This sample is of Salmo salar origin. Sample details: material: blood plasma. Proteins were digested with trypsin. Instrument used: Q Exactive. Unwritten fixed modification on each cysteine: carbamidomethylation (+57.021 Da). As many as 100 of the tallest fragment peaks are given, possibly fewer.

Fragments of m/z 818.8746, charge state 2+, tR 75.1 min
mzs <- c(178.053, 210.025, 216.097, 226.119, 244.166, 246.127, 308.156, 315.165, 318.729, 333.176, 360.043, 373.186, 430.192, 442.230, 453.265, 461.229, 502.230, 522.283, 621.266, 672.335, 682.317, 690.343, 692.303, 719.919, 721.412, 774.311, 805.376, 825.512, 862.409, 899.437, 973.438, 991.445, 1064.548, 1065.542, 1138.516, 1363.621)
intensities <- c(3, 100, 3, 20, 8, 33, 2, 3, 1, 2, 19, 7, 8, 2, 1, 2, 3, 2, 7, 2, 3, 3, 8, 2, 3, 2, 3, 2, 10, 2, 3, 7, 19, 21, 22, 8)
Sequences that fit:
  CLPQFEGLACQDAK 99%
Mods: only the fixed ones | Formula: C69H109N19O23S2 | Calculated mass: 1635.7385 Da | Mass error: -2.4 ppm | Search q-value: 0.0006 | Protein: Complement component C9 (c9, A0A1S3LT49) | Position in protein: 529-542 | Organism: Salmo salar | Neutral mass: 1635.735 Da | Peptide ends: one end was not made by the enzyme | Residues the ladder does not order: C1-L2, P3-Q4, D12-K14
Assigned peaks: 246.13 a2 | 315.17 y3-H2O | 333.18 y3 | 373.19 int(PQF) | 461.23 y4 | 502.23 int(PQFE) | 621.27 y5 | 672.34 int(PQFEGL) | 682.32 y12++ | 692.30 y6 | 805.38 y7 | 862.41 y8 | 973.44 y9-H2O | 991.45 y9 | 1138.52 y10 | 1363.62 y12